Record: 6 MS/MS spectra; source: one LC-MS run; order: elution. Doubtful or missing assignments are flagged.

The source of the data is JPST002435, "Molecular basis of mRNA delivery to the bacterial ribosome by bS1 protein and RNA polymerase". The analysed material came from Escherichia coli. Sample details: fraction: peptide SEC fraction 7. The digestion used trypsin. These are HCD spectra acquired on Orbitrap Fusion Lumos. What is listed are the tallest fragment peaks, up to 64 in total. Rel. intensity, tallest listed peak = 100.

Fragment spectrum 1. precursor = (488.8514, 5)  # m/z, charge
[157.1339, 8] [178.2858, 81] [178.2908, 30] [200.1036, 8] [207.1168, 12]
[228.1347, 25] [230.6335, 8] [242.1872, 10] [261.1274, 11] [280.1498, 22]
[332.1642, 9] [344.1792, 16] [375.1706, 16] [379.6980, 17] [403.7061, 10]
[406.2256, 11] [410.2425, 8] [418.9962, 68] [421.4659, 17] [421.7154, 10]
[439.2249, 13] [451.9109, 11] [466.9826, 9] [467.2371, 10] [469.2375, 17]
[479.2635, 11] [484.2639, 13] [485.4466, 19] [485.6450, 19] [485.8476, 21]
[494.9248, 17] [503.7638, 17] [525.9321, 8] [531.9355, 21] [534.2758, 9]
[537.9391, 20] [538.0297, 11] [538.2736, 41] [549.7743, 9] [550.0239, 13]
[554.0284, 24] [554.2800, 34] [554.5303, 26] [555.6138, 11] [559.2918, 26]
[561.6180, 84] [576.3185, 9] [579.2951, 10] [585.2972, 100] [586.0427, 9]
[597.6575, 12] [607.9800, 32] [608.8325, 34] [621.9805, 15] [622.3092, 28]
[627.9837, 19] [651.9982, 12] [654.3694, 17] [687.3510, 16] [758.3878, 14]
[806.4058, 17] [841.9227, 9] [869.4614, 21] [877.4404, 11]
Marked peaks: y3^2+ +HTR at 207.1168, y4 +A at 484.2639, y6 +GI at 654.3694, y9 +GGT at 869.4614, y10^2+ +H at 503.7638, y12^2+ +PL at 608.8325, y12^3+ at 406.2256, y13^3+ +H at 451.9109, y14^3+ +E at 494.9248, y15^2+ +E at 806.4058, y15^3+ at 537.9391, y16^2+ +A at 841.9227, y16^3+ at 561.6180, y17^2+ +A at 877.4404, y17^3+ at 585.2972, y18^3+ +Q at 627.9837, b2 +VQ at 228.1347, b3 +M[+15.9949] at 375.1706, b5 +LA at 559.2918, b6 +Q at 687.3510, b7 +A at 758.3878, y4-17 at 467.2371, parent-17^5+ at 485.4466, int(AQ) at 200.1036, int(M[+15.9949]L) at 261.1274, int(M[+15.9949]LA) at 332.1642, parent-17^5+ isotope at 485.6450, parent-17^5+ 2nd isotope at 485.8476
Putative peptide: VQM[+15.9949]LAQAAEEHPLHGGTGIAHTR [very high]

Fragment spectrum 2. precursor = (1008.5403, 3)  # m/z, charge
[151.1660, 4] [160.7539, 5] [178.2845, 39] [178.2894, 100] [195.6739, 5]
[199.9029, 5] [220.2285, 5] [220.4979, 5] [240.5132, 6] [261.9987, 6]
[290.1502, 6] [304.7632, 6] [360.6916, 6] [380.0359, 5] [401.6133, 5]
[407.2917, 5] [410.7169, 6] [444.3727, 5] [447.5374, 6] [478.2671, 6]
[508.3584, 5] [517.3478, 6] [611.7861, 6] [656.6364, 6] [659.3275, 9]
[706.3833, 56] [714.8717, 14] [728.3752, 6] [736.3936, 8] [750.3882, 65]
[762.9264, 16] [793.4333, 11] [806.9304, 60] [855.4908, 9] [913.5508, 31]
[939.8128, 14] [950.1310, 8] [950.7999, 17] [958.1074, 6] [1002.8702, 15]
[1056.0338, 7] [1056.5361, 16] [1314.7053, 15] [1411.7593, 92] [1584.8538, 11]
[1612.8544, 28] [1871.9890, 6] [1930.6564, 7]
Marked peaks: y4 at 517.3478, y8 at 913.5508, y12 at 1314.7053, y13 +P at 1411.7593, y13^2+ at 706.3833, y14^2+ +L at 762.9264, b13^2+ at 714.8717, b14^2+ +A at 750.3882, b15 +L at 1612.8544, b15^2+ at 806.9304, b20^2+ at 1056.0338, a15 at 1584.8538, parent-17^3+ at 1002.8702, b20^2+ isotope at 1056.5361
Putative peptide: KLGNTRPC[+57.0215]TTADLALPGSQEPAEVTLRK [low]

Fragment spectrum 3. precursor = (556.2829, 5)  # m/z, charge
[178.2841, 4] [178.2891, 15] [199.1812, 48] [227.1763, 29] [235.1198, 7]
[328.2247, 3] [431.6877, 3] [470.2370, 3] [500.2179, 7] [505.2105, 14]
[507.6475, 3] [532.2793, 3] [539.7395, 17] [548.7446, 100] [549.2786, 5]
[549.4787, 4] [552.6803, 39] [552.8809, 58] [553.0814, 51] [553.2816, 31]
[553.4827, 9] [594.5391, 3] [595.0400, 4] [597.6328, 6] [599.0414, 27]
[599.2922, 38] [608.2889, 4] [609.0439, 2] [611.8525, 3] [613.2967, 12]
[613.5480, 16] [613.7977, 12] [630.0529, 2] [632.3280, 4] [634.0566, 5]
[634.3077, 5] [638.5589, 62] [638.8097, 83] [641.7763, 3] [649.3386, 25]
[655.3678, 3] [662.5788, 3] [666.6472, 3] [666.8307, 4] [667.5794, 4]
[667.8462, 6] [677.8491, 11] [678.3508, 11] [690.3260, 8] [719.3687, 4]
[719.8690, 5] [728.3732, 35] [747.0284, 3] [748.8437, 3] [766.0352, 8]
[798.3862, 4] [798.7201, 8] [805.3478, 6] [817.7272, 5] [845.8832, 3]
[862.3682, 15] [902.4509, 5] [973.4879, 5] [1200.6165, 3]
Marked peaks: y7 at 805.3478, y8 +G at 862.3682, y8^2+ at 431.6877, y9^2+ +H at 500.2179, y10^2+ +P at 548.7446, y12^2+ +AD at 641.7763, y14^2+ +TL at 748.8437, y16^2+ +GH at 845.8832, y19^3+ +GHI at 666.6472, y20^3+ +A at 690.3260, y22^3+ +GL at 747.0284, y23^3+ +G at 766.0352, y24^3+ +P at 798.3862, b2 +LL at 227.1763, b3 +T at 328.2247, a2 at 199.1812, parent-18^5+ at 552.6803, parent-17^5+ at 552.8809, parent-17^5+ isotope at 553.0814, parent-17^5+ 2nd isotope at 553.2816, parent-17^5+ 3rd isotope at 553.4827, y24^3+ isotope at 798.7201
Putative peptide: LLTGPGGLAGHIGHTLADPHGPVC[+57.0215]GC[+57.0215]GR [very high]

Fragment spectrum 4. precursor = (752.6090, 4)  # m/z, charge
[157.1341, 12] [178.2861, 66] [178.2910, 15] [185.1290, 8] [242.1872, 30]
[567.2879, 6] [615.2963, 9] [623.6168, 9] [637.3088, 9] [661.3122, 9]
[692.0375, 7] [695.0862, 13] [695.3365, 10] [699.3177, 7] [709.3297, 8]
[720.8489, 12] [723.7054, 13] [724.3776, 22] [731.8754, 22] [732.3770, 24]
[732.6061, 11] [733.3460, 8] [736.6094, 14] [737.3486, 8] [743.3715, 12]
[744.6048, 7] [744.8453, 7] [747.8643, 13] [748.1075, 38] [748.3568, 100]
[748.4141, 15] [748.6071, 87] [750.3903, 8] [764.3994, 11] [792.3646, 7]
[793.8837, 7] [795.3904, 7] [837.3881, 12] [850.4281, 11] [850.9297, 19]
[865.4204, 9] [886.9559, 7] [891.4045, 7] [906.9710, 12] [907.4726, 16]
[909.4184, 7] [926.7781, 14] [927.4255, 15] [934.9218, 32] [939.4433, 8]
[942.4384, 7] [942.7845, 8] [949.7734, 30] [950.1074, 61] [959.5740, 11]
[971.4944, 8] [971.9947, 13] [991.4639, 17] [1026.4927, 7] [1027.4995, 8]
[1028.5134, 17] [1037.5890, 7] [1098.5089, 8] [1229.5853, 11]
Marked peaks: y5 at 637.3088, y6 +L at 750.3903, y7 +D at 865.4204, y14^2+ at 891.4045, y15^2+ +S at 934.9218, y15^3+ at 623.6168, y16^2+ +L at 991.4639, y16^3+ at 661.3122, y18^2+ +DV at 1098.5089, y23^4+ at 695.0862, b6 at 699.3177, b8 +LD at 927.4255, b9 +V at 1026.4927, b16^2+ at 939.4433, y6-18 at 732.3770, b8-18 at 909.4184, parent-64^4+ at 736.6094, parent-18^4+ at 748.1075, parent-17^4+ at 748.3568, y23^4+ isotope at 695.3365, parent-17^4+ isotope at 748.6071, b9 isotope at 1027.4995
Putative peptide: ETHAM[+15.9949]LLDVLSEQHEQHQDLFNSNR [high]

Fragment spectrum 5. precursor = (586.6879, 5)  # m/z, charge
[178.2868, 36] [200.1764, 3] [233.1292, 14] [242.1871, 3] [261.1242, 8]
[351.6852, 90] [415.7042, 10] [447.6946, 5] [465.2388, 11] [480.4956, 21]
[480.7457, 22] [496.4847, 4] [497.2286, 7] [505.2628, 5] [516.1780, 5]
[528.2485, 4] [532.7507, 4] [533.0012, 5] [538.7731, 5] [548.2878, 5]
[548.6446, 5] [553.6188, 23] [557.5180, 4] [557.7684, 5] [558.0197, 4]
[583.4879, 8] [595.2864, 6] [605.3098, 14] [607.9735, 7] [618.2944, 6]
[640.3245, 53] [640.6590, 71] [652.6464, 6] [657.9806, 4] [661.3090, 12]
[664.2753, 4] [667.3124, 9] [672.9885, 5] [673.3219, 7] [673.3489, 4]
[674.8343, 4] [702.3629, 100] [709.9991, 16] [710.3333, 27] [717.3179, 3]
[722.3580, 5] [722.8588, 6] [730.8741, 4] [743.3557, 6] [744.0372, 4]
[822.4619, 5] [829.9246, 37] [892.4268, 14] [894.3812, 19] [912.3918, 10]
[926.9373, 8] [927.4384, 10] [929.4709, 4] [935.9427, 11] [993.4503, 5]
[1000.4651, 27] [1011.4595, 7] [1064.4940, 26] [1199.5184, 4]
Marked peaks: y4 at 548.2878, y5 +G at 605.3098, y6 +P at 702.3629, y6^2+ at 351.6852, y13^2+ at 743.3557, y16^2+ +MVH at 926.9373, y16^3+ at 618.2944, b5 at 717.3179, b6^2+ +I at 415.7042, b7 +V at 929.4709, b7^2+ at 465.2388, b8^2+ +F at 538.7731, b11^2+ +MVH at 722.3580, b14^2+ +PDQ at 892.4268, b14^3+ at 595.2864, b15^2+ +S at 935.9427, b16^2+ +E at 1000.4651, b16^3+ at 667.3124, b17^2+ +Q at 1064.4940, b17^3+ at 709.9991, b15-17^2+ at 927.4384, int(PGMIE) at 528.2485, b17^3+ isotope at 710.3333, b11^2+ isotope at 722.8588
Putative peptide: MRHYEIVFMVHPDQSEQVPGMIER as its M+1 isotope [high]

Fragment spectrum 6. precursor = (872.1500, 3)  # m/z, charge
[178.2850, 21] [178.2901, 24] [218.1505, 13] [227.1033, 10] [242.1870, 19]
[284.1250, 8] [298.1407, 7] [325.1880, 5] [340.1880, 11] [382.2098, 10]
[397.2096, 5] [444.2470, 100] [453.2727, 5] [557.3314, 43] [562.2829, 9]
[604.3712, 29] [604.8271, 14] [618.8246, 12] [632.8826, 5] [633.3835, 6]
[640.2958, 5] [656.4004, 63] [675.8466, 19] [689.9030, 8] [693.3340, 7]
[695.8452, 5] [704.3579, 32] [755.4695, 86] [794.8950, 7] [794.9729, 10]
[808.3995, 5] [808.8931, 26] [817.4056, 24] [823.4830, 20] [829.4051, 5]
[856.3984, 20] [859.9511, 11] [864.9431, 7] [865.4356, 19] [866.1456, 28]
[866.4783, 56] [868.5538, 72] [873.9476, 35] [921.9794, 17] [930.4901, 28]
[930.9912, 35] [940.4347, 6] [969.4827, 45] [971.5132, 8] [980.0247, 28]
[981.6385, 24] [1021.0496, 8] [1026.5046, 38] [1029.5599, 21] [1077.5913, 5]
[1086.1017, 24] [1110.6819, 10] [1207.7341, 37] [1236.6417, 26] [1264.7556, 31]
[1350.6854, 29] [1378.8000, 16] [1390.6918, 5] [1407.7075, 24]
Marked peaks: y2 +AK at 218.1505, y4 +PE at 444.2470, y5 +L at 557.3314, y6 +V at 656.4004, y7 +V at 755.4695, y8 +L at 868.5538, y9 +L at 981.6385, y10 +E at 1110.6819, y11 +P at 1207.7341, y11^2+ at 604.3712, y12 +G at 1264.7556, y12^2+ at 632.8826, y13 +N at 1378.8000, y13^2+ at 689.9030, y15^2+ +PL at 794.9729, y16^2+ +G at 823.4830, b6 at 693.3340, b7 +Y at 856.3984, b8 +L at 969.4827, b9 +G at 1026.5046, b10^2+ +P at 562.2829, b11 +L at 1236.6417, b11^2+ at 618.8246, b12 +N at 1350.6854, b12^2+ at 675.8466, b13 +G at 1407.7075, b13^2+ at 704.3579, b15^2+ +PE at 817.4056, b16^2+ +L at 873.9476, b17^2+ +L at 930.4901, b18^2+ +V at 980.0247, b19^2+ +V at 1029.5599, b20^2+ +L at 1086.1017, b13-17 at 1390.6918, b13-17^2+ at 695.8452, b15-18^2+ at 808.3995, b15-17^2+ at 808.8931, b16-18^2+ at 864.9431, b16-17^2+ at 865.4356, b17-17^2+ at 921.9794, b18-17^2+ at 971.5132, b19-17^2+ at 1021.0496, b20-17^2+ at 1077.5913, parent-18^3+ at 866.1456, parent-17^3+ at 866.4783, int(PE) at 227.1033, int(GPE) at 284.1250, int(PEA) at 298.1407, int(PLN) at 325.1880, int(PEL) at 340.1880, int(GPLN) at 382.2098, int(GPEL) at 397.2096, int(PELL) at 453.2727, y12^2+ isotope at 633.3835, b17^2+ isotope at 930.9912
Putative peptide: LGQEQHYLGPLNGPELLVVLPEAK [very high]